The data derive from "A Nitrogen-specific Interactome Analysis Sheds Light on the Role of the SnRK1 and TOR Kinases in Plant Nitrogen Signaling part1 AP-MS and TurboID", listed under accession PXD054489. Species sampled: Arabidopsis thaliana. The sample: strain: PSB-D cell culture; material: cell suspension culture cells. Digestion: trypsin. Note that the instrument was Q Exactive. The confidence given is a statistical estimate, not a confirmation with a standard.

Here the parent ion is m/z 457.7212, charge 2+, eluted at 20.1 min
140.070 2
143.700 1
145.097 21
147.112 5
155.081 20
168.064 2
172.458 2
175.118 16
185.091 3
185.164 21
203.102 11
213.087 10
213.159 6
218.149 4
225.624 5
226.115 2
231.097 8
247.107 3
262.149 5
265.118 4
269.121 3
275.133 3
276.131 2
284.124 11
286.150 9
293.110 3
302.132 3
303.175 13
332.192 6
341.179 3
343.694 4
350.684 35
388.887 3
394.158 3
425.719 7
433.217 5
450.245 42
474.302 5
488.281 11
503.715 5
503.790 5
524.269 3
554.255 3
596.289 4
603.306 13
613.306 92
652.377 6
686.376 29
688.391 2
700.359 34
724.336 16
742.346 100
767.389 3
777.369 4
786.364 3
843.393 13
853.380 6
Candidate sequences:
* ATEYFQR - 99%
Modifications: none; Molecular formula: C41H59N11O13; Measured neutral mass: 913.428 Da
What each peak is: 145.097 is a2, 155.081 is b2-H2O, 175.118 is y1, 203.102 is internal-TE-CO, 213.087 is internal-TE-H2O, 231.097 is internal-TE, 265.118 is internal-EY-CO, 276.131 is internal-FQ, 284.124 is b3-H2O, 286.150 is y2-NH3, 293.110 is internal-EY, 302.132 is b3, 303.175 is y2, 394.158 is internal-TEY, 433.217 is y3-NH3, 450.245 is y3, 613.306 is y4, 724.336 is y5-H2O, 742.346 is y5, 843.393 is y6